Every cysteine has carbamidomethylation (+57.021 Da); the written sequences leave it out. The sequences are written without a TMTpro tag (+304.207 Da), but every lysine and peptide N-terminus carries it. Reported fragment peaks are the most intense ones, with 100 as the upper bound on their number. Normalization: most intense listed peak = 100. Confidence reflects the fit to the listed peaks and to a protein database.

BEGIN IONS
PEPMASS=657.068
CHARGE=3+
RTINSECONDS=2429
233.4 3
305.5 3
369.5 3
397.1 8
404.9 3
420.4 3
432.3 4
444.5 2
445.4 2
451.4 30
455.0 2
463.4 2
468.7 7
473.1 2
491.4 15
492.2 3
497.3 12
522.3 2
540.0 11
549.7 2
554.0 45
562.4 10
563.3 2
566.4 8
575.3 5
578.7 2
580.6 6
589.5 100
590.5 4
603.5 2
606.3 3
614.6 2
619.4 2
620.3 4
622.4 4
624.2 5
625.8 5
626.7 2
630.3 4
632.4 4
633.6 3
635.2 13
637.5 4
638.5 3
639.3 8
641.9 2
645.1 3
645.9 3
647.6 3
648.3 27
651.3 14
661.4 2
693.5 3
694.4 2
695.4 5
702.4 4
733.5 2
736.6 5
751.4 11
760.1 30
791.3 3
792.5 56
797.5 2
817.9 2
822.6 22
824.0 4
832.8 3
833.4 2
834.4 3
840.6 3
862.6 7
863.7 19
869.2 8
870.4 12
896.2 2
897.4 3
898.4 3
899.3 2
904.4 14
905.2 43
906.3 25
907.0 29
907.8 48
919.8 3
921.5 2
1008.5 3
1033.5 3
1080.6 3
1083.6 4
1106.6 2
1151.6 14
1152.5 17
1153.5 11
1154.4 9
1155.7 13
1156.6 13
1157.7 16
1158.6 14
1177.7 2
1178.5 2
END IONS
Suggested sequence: KAQGIAPEDK (confident, 99%)
Formula: C69[13C]21H152N16[15N]6O25
Calculated mass: 1968.1826 Da
Bonds covered: 6 of 9
Protein match: Peptidyl-prolyl cis-trans isomerase D (PPID, Q08752)
Position in protein: 332-341
Organism: Homo sapiens
Residues whose order the peaks leave open: K1-G4
Interpreted peaks:
y1: 451.4
b4^2: 497.3
b5^2: 554.0
y2: 566.4
b6^2: 589.5
precursor-H2O^3: 651.3
y3: 695.4
b9^2: 760.1
y4: 792.5
y5: 863.7
b6: 1177.7

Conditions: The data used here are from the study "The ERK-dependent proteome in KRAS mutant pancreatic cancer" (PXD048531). The sample material stems from Homo sapiens. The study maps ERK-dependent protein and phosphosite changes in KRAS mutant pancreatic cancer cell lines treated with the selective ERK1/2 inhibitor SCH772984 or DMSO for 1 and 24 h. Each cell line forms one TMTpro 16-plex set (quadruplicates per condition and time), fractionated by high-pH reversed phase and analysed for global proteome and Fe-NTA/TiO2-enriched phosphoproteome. Recorded for this sample: material: cultured cells; health: pancreatic ductal adenocarcinoma (KRAS mutant); extract: total peptides (global proteome); multiplexed conditions: SCH772984 1 uM vs vehicle (DMSO), 1 h and 24 h; fraction: 8. Protease used: trypsin. Spectra were recorded on Orbitrap Fusion Lumos using CID fragmentation. Fragment tolerance: 0.5 m/z.